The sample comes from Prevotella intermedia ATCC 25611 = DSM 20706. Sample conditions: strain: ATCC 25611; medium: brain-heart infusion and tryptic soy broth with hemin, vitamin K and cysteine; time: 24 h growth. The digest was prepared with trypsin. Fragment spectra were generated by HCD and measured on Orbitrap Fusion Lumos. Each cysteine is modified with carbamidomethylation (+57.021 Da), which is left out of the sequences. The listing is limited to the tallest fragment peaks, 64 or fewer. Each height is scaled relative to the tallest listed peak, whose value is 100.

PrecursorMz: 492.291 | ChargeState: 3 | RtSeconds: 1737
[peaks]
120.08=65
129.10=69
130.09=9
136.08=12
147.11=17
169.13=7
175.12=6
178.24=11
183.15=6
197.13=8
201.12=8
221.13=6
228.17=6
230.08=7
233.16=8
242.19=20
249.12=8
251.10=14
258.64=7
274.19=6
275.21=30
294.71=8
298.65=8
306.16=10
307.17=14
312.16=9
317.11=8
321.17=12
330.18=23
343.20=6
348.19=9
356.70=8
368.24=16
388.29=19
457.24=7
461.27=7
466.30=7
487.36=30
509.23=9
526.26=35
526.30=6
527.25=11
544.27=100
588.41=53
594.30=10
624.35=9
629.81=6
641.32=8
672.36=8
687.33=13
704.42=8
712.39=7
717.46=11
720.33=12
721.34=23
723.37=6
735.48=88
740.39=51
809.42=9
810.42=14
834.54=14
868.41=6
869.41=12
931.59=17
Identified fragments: y1 +K 147.11 | y2 +K 275.21 | y3 +I 388.29 | y4 +V 487.36 | y5 +T 588.41 | y5²⁺ 294.71 | y6 +F 735.48 | y6²⁺ 368.24 | y7 +V 834.54 | y8 +P 931.59 | y8²⁺ 466.30 | y11²⁺ +DNS 624.35 | b2 +KV 228.17 | b3 +D 343.20 | b4 +N 457.24 | b5 +S 544.27 | b6 +P 641.32 | b6²⁺ 321.17 | b7 +V 740.39 | y1-H2O 129.10 | y1-NH3 130.09 | y6-H2O 717.46 | b5-H2O 526.26 | b5-NH3 527.25 | b6-H2O²⁺ 312.16 | b7-NH3 723.37 | a7 712.39 | int PV-CO 169.13 | int PV 197.13 | int TV 201.12 | int FT-CO 221.13 | int DN 230.08 | int IK 242.19 | int FT 249.12 | int DNS 317.11 | int VFT-H2O 330.18 | int VFT 348.19 | int FTVI 461.27 | imm F 120.08
Proposed peptide: KVDNSPVFTVIKK
Match probability: 0.99
Other possibilities: n/a
Elemental formula: C68H115N17O19; Theoretical neutral mass: 1473.8555 Da; Explained intensity: 77%; Bonds covered: 11 of 12; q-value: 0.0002; Neutral mass: 1473.851 Da; Order taken from the database: K1-V2